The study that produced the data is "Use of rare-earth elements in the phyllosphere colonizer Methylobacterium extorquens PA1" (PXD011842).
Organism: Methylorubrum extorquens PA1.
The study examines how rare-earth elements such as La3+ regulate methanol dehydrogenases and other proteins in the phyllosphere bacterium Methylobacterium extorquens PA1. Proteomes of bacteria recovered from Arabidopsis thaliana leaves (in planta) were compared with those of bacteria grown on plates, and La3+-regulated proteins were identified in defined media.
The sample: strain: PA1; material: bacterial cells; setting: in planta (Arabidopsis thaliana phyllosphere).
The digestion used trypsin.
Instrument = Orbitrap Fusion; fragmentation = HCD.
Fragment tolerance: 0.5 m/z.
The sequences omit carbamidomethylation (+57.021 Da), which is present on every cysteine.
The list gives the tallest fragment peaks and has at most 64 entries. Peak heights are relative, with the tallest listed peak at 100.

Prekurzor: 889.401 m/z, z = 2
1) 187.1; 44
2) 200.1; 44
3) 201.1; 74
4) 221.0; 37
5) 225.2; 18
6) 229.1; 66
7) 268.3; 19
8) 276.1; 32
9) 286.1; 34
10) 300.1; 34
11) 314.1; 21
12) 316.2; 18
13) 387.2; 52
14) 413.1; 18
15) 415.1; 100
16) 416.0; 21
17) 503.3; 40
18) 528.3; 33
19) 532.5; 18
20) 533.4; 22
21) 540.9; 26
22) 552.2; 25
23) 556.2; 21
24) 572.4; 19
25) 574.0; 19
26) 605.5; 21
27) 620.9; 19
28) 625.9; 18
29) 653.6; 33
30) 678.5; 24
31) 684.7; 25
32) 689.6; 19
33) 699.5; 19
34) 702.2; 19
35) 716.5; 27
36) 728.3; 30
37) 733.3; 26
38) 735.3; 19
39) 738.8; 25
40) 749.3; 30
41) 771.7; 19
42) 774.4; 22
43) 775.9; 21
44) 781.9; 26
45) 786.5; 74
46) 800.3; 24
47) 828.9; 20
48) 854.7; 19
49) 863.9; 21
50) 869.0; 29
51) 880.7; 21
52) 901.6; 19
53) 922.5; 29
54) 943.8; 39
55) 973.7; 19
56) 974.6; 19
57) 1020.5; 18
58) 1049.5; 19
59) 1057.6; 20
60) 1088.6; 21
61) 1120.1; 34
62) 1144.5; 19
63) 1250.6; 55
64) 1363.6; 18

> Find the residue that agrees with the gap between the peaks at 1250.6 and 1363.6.
A gap of 113.0 fits leucine or isoleucine (L/I), residue mass 113.1.

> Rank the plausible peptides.
- DIGEIYDADPHFEEK 99%

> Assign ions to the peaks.
y2 = 276.1, y4 = 552.2, y6 = 786.5, y10 = 1250.6, y10++ = 625.9, y11 = 1363.6, b2 = 229.1, b3 = 286.1, b4 = 415.1, b5 = 528.3, a2 = 201.1, a4 or y3-H2O = 387.2, p-H2O++ = 880.7, b4 isotope = 416.0

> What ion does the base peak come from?
For m/z 415.1, the assignment is b4: the first 4 residues (DIGE), charge 1+.

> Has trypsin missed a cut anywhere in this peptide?
No missed cleavages.

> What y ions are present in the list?
y2, y4, y6, y10 and y11.

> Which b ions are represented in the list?
b2, b3, b4 and b5.